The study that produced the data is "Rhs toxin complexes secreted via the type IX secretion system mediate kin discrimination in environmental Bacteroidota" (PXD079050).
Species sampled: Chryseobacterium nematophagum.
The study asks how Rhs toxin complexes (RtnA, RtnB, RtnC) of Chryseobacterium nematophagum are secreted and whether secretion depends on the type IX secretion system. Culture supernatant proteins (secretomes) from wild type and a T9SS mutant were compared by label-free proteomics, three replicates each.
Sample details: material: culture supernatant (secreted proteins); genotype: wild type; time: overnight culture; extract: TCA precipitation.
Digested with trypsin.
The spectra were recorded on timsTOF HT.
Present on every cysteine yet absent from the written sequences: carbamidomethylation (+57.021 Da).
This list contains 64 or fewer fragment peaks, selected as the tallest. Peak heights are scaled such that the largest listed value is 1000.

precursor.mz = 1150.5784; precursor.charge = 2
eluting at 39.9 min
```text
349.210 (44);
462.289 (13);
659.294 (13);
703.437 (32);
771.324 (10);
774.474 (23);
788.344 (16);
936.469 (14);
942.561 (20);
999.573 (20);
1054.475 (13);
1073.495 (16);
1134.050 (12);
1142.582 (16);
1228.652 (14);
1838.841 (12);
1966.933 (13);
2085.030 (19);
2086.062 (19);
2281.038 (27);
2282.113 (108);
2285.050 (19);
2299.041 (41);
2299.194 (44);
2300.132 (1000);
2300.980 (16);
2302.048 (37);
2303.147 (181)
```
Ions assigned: y3 349.210 | y4 462.289 | y6 703.437 | y7 774.474 | y9 942.561 | y10 999.573 | y12 1228.652 | y20 2085.030 | b6 659.294 | b7 788.344 | b18 1838.841 | y19-NH3 1966.933 | b7-NH3 771.324 | b10-H2O 1054.475 | prec 2300.132
Candidate: TNTINDENGINN(+0.98)GPAAQLITTK
Conf.: 0.75
Next best: TNTINDENGIN(+0.98)NGPAAQLITTK, probability 0.10
From protein: Thiol-activated cytolysin (D1632_04095, A0A3M7LHV7)